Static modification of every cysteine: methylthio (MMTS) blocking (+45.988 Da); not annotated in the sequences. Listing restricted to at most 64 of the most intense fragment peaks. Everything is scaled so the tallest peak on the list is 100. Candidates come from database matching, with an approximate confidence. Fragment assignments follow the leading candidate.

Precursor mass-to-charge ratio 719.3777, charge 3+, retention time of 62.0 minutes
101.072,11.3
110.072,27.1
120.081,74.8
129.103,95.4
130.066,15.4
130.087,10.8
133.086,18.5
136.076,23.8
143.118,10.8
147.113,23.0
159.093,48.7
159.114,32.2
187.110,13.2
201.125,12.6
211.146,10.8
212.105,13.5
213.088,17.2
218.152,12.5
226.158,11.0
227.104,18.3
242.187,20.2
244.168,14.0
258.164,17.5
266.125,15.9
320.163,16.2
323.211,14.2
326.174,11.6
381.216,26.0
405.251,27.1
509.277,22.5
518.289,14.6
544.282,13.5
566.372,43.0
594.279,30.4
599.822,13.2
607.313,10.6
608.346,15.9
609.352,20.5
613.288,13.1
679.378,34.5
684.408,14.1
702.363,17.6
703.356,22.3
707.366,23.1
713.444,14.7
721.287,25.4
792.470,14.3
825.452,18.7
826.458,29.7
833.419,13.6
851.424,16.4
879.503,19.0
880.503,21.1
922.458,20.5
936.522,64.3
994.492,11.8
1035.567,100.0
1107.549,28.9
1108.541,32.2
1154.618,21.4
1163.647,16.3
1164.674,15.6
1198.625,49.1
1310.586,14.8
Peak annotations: [(147.113, "y1 +K"), (218.152, "y2 +A"), (381.216, "y3 +Y"), (509.277, "y4 +Q"), (608.346, "y5 +V"), (679.378, "y6 +A"), (792.470, "y7 +L"), (879.503, "y8 +S"), (936.522, "y9 +G"), (1163.647, "y12 +GGL"), (266.125, "b3 +AGH"), (594.279, "b6 +WAA"), (707.366, "b7 +I"), (851.424, "b9 +SG"), (922.458, "b10 +A"), (1107.549, "b13 +AGG"), (129.103, "y1-H2O"), (130.087, "y1-NH3"), (201.125, "y2-NH3"), (833.419, "b9-H2O"), (101.072, "a2"), (110.072, "immonium H"), (136.076, "immonium Y"), (159.093, "immonium W"), (880.503, "y8 iso1")]
Assignment: AGHWAAISGAAGGLGSLAVQYAK
Match probability: 0.99
Modifications: none; Theoretical neutral mass: 2155.1174 Da; Error: -2.9 ppm; Share of listed intensity explained: 43%; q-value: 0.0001; Source protein: Alcohol dehydrogenase 2 (ADH2, P00331); Protein positions: 170-192; Species: Saccharomyces cerevisiae; Precursor neutral mass: 2155.111 Da

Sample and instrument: Sample: Saccharomyces cerevisiae. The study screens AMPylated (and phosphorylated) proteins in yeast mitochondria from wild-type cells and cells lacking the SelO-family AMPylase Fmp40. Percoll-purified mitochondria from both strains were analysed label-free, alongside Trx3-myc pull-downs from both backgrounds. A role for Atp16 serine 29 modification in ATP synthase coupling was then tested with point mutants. Conditions of this sample: material: mitochondria; method: Orbitrap Exploris 480, DDA positive mode. The protease here was trypsin.